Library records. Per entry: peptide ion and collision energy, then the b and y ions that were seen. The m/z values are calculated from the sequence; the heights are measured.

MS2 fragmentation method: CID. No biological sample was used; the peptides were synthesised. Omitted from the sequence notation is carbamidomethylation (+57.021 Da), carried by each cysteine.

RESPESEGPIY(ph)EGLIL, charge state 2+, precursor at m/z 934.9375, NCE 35
[373.183,2%] b3
[485.217,1%] b9^2
[544.334,9%] y5
[663.274,4%] b11^2
[686.310,3%] b6
[727.795,3%] b12^2
[756.306,22%] b13^2
[787.364,17%] y6
[812.848,89%] b14^2
[815.353,14%] b7
[869.390,100%] b15^2
[872.374,14%] b8
[900.448,2%] y7
[997.501,3%] y8
[1054.522,7%] y9
[1082.511,14%] b10
[1270.597,5%] y11
[1325.541,5%] b11
[1399.639,1%] y12
[1454.583,5%] b12
[1496.692,5%] y13
[1511.605,3%] b13
[1624.689,8%] b14
[1712.767,6%] y15

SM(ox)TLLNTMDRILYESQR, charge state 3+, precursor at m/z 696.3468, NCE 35
[235.075,9%] b2
[336.122,3%] b3
[390.210,6%] y3
[449.206,5%] b4
[519.252,8%] y4
[532.796,5%] y8^2
[562.291,4%] b5
[590.309,13%] y9^2
[646.820,13%] b11^2
[655.830,3%] y10^2
[676.333,2%] b6
[682.315,36%] y5
[706.354,4%] y11^2
[763.375,27%] y12^2
[777.381,2%] b7
[784.894,5%] b13^2
[795.400,16%] y6
[819.917,54%] y13^2
[849.415,5%] b14^2
[876.459,32%] y14^2
[892.932,2%] b15^2
[908.484,2%] y7
[926.983,100%] y15^2
[956.961,3%] b16^2
[1179.612,1%] y9

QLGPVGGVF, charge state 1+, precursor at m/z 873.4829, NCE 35
[322.176,2%] y3
[379.198,13%] y4
[396.224,2%] b4
[478.266,90%] y5
[495.293,13%] b5
[552.314,8%] b6
[575.319,35%] y6
[609.336,14%] b7
[632.340,88%] y7
[708.404,100%] b8
[745.424,9%] y8

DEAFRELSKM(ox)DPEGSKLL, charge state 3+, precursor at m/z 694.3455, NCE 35
[245.186,9%] y2
[316.114,3%] b3
[372.219,4%] y7^2
[373.281,3%] y3
[460.313,1%] y4
[503.250,2%] y9^2
[517.334,6%] y5
[567.297,2%] y10^2
[610.813,6%] y11^2
[612.290,27%] b10^2
[619.283,4%] b5
[646.377,2%] y6
[667.355,12%] y12^2
[669.803,100%] b11^2
[718.330,2%] b12^2
[743.430,81%] y7
[748.326,7%] b6
[782.851,9%] b13^2
[809.927,2%] y14^2
[811.362,4%] b14^2
[854.878,10%] b15^2
[858.457,6%] y8
[861.410,18%] b7
[883.461,4%] y15^2
[918.925,78%] b16^2
[948.442,10%] b8
[975.467,6%] b17^2
[1005.492,4%] y9
[1076.537,11%] b9
[1338.599,6%] b11

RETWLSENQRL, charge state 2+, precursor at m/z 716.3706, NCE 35
[286.151,12%] b2
[288.203,2%] y2
[343.685,4%] b5^2
[387.199,10%] b3
[416.262,6%] y3
[508.743,2%] b8^2
[530.305,78%] y4
[573.278,26%] b4
[573.799,4%] y9^2
[638.320,22%] y10^2
[650.823,74%] b10^2
[659.347,12%] y5
[686.362,100%] b5
[746.379,26%] y6
[773.394,24%] b6
[859.463,18%] y7
[902.437,88%] b7
[1016.480,28%] b8
[1045.542,18%] y8
[1144.538,22%] b9
[1146.590,28%] y9
[1275.633,26%] y10

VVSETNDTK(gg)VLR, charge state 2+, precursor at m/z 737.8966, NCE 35
[286.176,2%] b3
[288.203,10%] y2
[387.271,15%] y3
[415.219,2%] b4
[480.267,2%] y7^2
[516.266,2%] b5
[530.791,12%] y8^2
[594.299,2%] b10^2
[595.312,6%] y9^2
[629.409,31%] y4
[630.309,18%] b6
[638.828,100%] y10^2
[688.362,11%] y11^2
[730.457,15%] y5
[745.336,2%] b7
[845.484,12%] y6
[846.384,7%] b8
[959.527,23%] y7
[1060.575,26%] y8
[1088.522,8%] b9
[1187.590,5%] b10
[1189.617,5%] y9
[1276.649,18%] y10
[1300.674,8%] b11

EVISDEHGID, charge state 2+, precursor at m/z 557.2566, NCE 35
[229.118,9%] b2
[247.129,3%] y2
[342.202,5%] b3
[343.143,3%] y6^2
[386.659,5%] y7^2
[405.685,3%] b7^2
[429.234,10%] b4
[434.196,27%] b8^2
[441.209,7%] y4
[443.201,57%] y8^2
[490.738,86%] b9^2
[492.735,8%] y9^2
[544.261,5%] b5
[570.252,9%] y5
[685.279,28%] y6
[772.311,100%] y7
[810.363,3%] b7
[867.384,8%] b8
[885.395,36%] y8
[980.468,6%] b9

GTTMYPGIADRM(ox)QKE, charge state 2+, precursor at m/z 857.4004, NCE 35
[391.165,3%] b4
[551.249,1%] y4
[554.228,6%] b5
[580.790,29%] y10^2
[655.797,1%] b12^2
[662.322,9%] y11^2
[707.350,20%] y5
[708.302,6%] b7
[719.826,2%] b13^2
[727.842,7%] y12^2
[778.366,11%] y13^2
[783.874,7%] b14^2
[821.386,11%] b8
[822.377,10%] y6
[828.890,2%] y14^2
[892.423,2%] b9
[893.415,16%] y7
[1006.499,3%] y8
[1007.450,8%] b10
[1063.520,7%] y9
[1160.573,100%] y10
[1163.551,5%] b11
[1310.587,2%] b12
[1323.636,10%] y11
[1438.645,4%] b13

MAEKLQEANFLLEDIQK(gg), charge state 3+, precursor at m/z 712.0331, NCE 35
[261.156,33%] y1
[332.127,2%] b3
[389.214,12%] y2
[415.707,1%] b7^2
[430.230,2%] y6^2
[451.226,2%] b8^2
[460.222,3%] b4
[486.772,4%] y7^2
[502.298,9%] y3
[508.247,8%] b9^2
[560.306,4%] y8^2
[573.307,18%] b5
[581.782,42%] b10^2
[617.325,24%] y4
[638.324,41%] b11^2
[652.846,1%] y10^2
[694.866,25%] b12^2
[701.365,9%] b6
[746.368,34%] y5
[759.387,8%] b13^2
[816.901,33%] b14^2
[830.408,6%] b7
[837.938,2%] y13^2
[859.452,58%] y6
[873.443,38%] b15^2
[901.445,6%] b8
[901.986,6%] y14^2
[937.472,100%] b16^2
[966.507,2%] y15^2
[972.536,18%] y7
[1002.026,2%] y16^2
[1015.488,5%] b9
[1119.604,3%] y8
[1162.556,4%] b10
[1233.647,2%] y9
[1275.640,3%] b11

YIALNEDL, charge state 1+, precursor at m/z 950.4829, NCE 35
[348.192,13%] b3
[376.171,8%] y3
[461.276,12%] b4
[490.214,15%] y4
[575.319,25%] b5
[603.298,33%] y5
[674.336,61%] y6
[704.361,55%] b6
[787.420,22%] y7
[819.388,100%] b7

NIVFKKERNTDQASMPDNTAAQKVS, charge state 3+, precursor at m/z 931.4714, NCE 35
[327.203,5%] b3
[333.213,2%] y3
[532.309,3%] y5
[603.346,3%] y6
[615.851,3%] b10^2
[624.798,2%] y12^2
[673.365,33%] b11^2
[724.346,3%] y14^2
[730.461,3%] b6
[737.394,9%] b12^2
[772.913,22%] b13^2
[781.859,2%] y15^2
[816.429,12%] b14^2
[818.437,11%] y8
[832.383,5%] y16^2
[859.504,3%] b7
[881.949,100%] b15^2
[889.405,2%] y17^2
[967.455,3%] y18^2
[987.989,28%] b17^2
[1030.516,39%] y10
[1031.977,27%] y19^2
[1045.010,6%] b18^2
[1096.024,23%] y20^2
[1131.053,20%] b20^2
[1160.072,6%] y21^2
[1161.557,12%] y11
[1166.571,30%] b21^2
[1230.695,64%] b10
[1233.606,14%] y22^2
[1248.589,8%] y12
[1283.140,12%] y23^2
[1294.648,9%] b23^2
[1319.626,6%] y13
[1345.722,3%] b11
[1447.685,8%] y14
[1762.891,3%] b15

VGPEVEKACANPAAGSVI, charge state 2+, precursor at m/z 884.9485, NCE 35
[375.224,2%] y4
[383.193,6%] b4
[446.261,6%] y5
[482.261,8%] b5
[578.277,2%] b11^2
[579.800,10%] y12^2
[611.304,15%] b6
[614.351,63%] y7
[626.803,3%] b12^2
[662.322,10%] b13^2
[693.856,2%] y14^2
[697.840,20%] b14^2
[726.351,29%] b15^2
[728.394,16%] y8
[739.398,16%] b7
[769.867,49%] b16^2
[799.431,4%] y9
[806.904,27%] y16^2
[810.436,90%] b8
[819.401,44%] b17^2
[835.414,4%] y17^2
[959.461,11%] y10
[970.466,24%] b9
[1030.499,10%] y11
[1041.503,43%] b10
[1155.546,100%] b11
[1158.594,14%] y12
[1252.599,3%] b12
[1287.636,13%] y13
[1323.636,32%] b13
[1386.705,5%] y14
[1394.673,20%] b14
[1451.695,3%] b15
[1538.727,1%] b16

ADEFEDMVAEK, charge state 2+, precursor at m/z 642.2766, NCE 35
[187.071,8%] b2
[276.155,11%] y2
[316.114,21%] b3
[346.668,2%] y6^2
[347.193,58%] y3
[411.189,2%] y7^2
[446.261,33%] y4
[463.182,22%] b4
[484.723,2%] y8^2
[549.245,18%] y9^2
[577.301,24%] y5
[592.225,24%] b5
[606.758,11%] y10^2
[692.328,74%] y6
[707.252,9%] b6
[821.371,100%] y7
[838.292,13%] b7
[937.361,33%] b8
[968.439,68%] y8
[1008.398,11%] b9
[1097.482,20%] y9
[1137.440,15%] b10